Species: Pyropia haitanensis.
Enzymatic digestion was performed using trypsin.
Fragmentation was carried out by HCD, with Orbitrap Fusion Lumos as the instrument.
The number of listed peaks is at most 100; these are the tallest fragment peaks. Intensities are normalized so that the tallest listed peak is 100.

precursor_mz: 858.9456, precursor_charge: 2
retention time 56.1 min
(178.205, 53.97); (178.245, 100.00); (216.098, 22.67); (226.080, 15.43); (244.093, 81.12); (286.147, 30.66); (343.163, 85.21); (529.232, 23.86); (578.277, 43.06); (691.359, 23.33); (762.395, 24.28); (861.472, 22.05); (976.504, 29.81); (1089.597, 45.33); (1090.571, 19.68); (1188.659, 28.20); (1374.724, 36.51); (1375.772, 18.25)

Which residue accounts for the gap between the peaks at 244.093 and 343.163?
Subtraction gives 99.070, which matches the residue mass of valine (V) (99.068).

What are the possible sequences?
NEVWVLDVAISTGEGK (99%)

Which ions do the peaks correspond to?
{"y6": 578.28, "y7 +I": 691.36, "y8 +A": 762.40, "y9 +V": 861.47, "y10 +D": 976.50, "y11 +L": 1089.60, "y12 +V": 1188.66, "y13 +W": 1374.72, "b2 +NE": 244.09, "b3 +V": 343.16, "b4 +W": 529.23, "b2-H2O": 226.08, "a2": 216.10}

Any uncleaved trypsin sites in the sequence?
Missed sites: 0.

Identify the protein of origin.
Uncharacterized protein (I4F81_004335, A0ACC3BUM4, Pyropia yezoensis), residues 233 to 248.

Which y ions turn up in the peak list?
y6, y7, y8, y9, y10, y11, y12 and y13.